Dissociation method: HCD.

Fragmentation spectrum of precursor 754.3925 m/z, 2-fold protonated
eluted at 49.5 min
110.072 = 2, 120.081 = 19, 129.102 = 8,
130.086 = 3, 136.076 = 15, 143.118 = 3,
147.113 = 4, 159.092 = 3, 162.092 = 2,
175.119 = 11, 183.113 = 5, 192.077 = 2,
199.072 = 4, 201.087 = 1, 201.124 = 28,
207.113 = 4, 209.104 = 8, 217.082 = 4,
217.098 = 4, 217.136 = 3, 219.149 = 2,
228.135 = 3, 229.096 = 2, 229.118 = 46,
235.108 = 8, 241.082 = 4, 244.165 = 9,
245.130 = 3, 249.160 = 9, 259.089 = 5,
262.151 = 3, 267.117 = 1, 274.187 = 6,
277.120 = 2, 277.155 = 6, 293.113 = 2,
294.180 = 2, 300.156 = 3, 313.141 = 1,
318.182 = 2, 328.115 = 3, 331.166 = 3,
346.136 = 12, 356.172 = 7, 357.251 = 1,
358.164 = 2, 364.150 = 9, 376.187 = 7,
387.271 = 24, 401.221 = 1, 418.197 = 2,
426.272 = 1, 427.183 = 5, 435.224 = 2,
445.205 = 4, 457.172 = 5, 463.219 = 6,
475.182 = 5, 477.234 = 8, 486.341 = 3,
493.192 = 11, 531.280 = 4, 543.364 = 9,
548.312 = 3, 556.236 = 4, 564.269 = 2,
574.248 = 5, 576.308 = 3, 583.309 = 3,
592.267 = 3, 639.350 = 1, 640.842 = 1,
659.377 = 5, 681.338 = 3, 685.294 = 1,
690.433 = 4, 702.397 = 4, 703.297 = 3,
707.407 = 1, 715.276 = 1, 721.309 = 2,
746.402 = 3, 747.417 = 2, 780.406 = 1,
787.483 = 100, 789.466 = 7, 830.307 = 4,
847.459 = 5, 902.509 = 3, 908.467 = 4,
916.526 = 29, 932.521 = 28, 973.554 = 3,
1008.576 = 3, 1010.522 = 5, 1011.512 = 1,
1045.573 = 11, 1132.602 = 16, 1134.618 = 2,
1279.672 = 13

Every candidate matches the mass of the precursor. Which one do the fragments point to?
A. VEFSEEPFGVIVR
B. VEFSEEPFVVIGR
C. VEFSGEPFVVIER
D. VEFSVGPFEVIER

Best fit: A

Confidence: confident
Fragment annotation: 175.119 [y1], 274.187 [y2], 387.271 [y3], 486.341 [y4], 543.364 [y5], 690.433 [y6], 787.483 [y7], 916.526 [y8], 1045.573 [y9], 1132.602 [y10], 1279.672 [y11], 229.118 [b2], 376.187 [b3], 463.219 [b4], 592.267 [b5], 721.309 [b6], 445.205 [b4-H2O], 574.248 [b5-H2O], 703.297 [b6-H2O], 201.124 [a2], 435.224 [a4], 564.269 [a5], 199.072 [internal SE-H2O], 207.113 [internal FS-CO], 217.082 [internal SE], 217.098 [internal FS-H2O], 217.136 [internal PF-CO], 235.108 [internal FS], 245.130 [internal PF], 277.120 [internal EF], 364.150 [internal EFS], 401.221 [internal PFGV], 493.192 [internal EFSE], 120.081 [immonium F]